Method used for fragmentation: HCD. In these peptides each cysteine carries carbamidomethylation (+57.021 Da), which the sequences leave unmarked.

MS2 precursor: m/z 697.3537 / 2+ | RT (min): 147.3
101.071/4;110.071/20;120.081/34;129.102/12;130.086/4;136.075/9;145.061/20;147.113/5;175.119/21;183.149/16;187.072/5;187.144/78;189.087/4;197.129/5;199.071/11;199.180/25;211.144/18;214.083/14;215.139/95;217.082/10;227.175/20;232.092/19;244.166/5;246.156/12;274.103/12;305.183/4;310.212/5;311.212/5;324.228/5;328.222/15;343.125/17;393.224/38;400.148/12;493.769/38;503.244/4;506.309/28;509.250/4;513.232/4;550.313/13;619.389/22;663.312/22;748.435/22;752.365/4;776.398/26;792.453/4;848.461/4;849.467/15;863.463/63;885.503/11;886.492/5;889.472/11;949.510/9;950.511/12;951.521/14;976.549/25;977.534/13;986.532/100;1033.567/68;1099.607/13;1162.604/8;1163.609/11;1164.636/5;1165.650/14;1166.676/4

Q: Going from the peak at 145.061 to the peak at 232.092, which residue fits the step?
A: The spacing comes out at 87.031. That corresponds to serine (S), residue mass 87.032.

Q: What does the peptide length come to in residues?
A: The peptide has 13 residues.

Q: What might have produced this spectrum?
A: SGSEGLDELIFAR
Chance of being right: 99%

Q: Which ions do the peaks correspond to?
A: 120.081 = Imm-F; 145.061 = b2; 175.119 = y1; 214.083 = b3-H2O; 232.092 = b3; 246.156 = y2; 274.103 = internal GSE; 343.125 = b4-H2O; 393.224 = y3; 400.148 = b5-H2O; 506.309 = y4; 513.232 = b6-H2O; 619.389 = y5; 748.435 = y6; 863.463 = y7; 976.549 = y8; 1033.567 = y9; 1162.604 = y10; 1163.609 = y10 isotope

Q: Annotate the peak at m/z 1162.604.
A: Peak at m/z 1162.604, assigned y10: the last 10 residues (EGLDELIFAR), charge 1+.

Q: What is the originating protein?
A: Cytosolic non-specific dipeptidase (CNDP2, Q96KP4), residues 168 to 180.

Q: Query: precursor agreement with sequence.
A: Compared with the calculated m/z (697.3515), the error amounts to +3.1 ppm.